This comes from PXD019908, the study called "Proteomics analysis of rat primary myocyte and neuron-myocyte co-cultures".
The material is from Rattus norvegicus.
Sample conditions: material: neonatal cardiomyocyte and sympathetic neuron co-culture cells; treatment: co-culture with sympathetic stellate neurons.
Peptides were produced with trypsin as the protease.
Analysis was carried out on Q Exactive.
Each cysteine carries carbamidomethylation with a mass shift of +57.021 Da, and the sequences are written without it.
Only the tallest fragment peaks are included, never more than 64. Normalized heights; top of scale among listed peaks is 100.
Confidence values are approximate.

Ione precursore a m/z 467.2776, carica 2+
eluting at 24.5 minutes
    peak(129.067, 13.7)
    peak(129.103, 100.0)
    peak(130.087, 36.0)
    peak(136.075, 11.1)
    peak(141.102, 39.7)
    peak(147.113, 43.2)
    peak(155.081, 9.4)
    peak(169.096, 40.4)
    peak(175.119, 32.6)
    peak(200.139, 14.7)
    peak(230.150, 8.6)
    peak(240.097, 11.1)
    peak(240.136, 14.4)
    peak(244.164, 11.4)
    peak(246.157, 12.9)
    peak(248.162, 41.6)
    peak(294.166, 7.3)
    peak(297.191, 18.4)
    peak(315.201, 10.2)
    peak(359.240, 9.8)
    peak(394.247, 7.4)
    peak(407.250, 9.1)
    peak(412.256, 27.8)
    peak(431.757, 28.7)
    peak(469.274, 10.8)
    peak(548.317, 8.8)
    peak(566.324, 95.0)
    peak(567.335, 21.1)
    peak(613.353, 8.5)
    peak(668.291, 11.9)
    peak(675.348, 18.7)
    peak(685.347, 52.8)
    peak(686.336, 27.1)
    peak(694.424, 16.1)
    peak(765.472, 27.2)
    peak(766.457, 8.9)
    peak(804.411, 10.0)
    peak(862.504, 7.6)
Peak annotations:
147.113 → y1
315.201 → y3
412.256 → y4
469.274 → y5
566.324 → y6
694.424 → y7
765.472 → y8
862.504 → y9
431.757 → y9++
169.096 → b2
240.136 → b3
129.103 → y1-H2O
130.087 → y1-NH3
200.139 → y2-H2O
297.191 → y3-H2O
141.102 → a2
155.081 → internal-PG
548.317 → internal-PAKPGP
Best match: APAKPGPPAK
Confidence in the match: 99%
Other possibilities: none close
Mods: none
Elemental formula: C43H72N12O11
Bonds covered: 8 of 9
Protein match: Nucleolar and coiled-body phosphoprotein 1 (Nolc1, P41777)
Neutral mass: 932.541 Da